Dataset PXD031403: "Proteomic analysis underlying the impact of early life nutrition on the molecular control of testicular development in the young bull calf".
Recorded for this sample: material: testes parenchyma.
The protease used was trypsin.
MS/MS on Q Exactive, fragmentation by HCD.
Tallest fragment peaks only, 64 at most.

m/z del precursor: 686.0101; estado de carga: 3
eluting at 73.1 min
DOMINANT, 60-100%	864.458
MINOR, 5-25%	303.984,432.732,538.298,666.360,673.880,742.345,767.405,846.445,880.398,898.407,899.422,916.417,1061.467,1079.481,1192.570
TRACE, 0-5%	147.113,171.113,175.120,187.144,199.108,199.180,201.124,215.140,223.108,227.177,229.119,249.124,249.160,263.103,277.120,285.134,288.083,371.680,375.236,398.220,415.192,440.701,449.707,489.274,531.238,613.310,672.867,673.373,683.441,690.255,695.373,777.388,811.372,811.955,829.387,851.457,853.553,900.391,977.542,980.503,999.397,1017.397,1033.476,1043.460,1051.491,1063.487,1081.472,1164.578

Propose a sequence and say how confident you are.
FHLSQESSYIPTQYSLR (prob. 99%)

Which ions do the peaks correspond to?
864.458,y7
432.732,y7^2
1079.481,b9
898.407,b8-H2O
1061.467,b9-H2O
916.417,b8
767.405,y6
666.360,y5
1192.570,b10
846.445,y7-H2O
742.345,b6
538.298,y4
977.542,y8
829.387,b7
398.220,b3
175.120,y1
613.310,b5
1051.491,a9
371.680,b6^2
199.108,int PT
171.113,int PT-CO
777.388,y13-H2O^2
449.707,b8-H2O^2
489.274,y8^2
285.134,b2
811.372,b7-H2O
375.236,y3
531.238,b9-H2O^2
201.124,int LS
415.192,b7^2

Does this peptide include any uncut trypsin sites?
There are none.

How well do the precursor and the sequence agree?
Using the theoretical m/z of 686.0093, one obtains an error of +1.1 ppm.

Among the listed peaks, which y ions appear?
y1, y3, y4, y5, y6, y7 and y8.